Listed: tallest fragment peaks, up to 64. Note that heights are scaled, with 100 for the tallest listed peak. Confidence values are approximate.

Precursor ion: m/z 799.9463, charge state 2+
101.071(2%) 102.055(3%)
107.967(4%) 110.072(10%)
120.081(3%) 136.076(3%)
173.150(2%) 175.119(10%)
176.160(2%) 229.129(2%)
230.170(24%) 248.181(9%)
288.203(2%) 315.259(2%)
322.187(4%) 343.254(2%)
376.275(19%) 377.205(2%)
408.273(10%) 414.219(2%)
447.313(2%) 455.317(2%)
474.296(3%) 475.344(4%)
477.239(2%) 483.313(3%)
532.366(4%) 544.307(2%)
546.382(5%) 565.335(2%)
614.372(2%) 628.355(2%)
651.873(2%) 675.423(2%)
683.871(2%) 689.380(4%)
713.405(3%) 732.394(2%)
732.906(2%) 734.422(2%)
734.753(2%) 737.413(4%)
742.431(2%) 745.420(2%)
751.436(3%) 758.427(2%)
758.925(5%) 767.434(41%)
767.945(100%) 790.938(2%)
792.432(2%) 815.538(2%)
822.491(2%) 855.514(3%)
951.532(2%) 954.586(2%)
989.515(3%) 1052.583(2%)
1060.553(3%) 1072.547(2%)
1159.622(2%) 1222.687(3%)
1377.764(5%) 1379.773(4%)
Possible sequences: {"[TMT6plex]-M[Oxidation]GLTEFQ[Deamidated]AVK[TMT6plex]": "90%"}
Formula: C66[13C]8H121N13[15N]2O21S
Precursor mass error: -0.7 ppm
Share of listed intensity explained: 50%
Cleavages seen: 8 of 9
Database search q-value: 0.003
Observed mass: 1597.878 Da
Peak labels:
mz,ion
376.28,y1
475.34,y2
546.38,y3
675.42,y4
822.49,y5
951.53,y6
1052.58,y7
1222.69,y9
377.21,b1
483.31,b3-64
713.41,b5-64
989.52,b7-64
1060.55,b8-64
1159.62,b9-64
767.95,precursor-64^2+
790.94,precursor-18^2+
102.06,imm(E)
120.08,imm(F)
230.17,whole tag

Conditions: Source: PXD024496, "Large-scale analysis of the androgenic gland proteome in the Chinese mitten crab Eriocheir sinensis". The biological material was derived from Eriocheir sinensis. Androgenic glands ground in liquid nitrogen, sonicated in lysis buffer, proteins digested; peptides likely fractionated and analysed by LC-MS/MS on a Q Exactive HF. Conditions of this sample: material: androgenic gland. The enzyme used for digestion was trypsin. MS instrument: Q Exactive HF | fragmentation: HCD.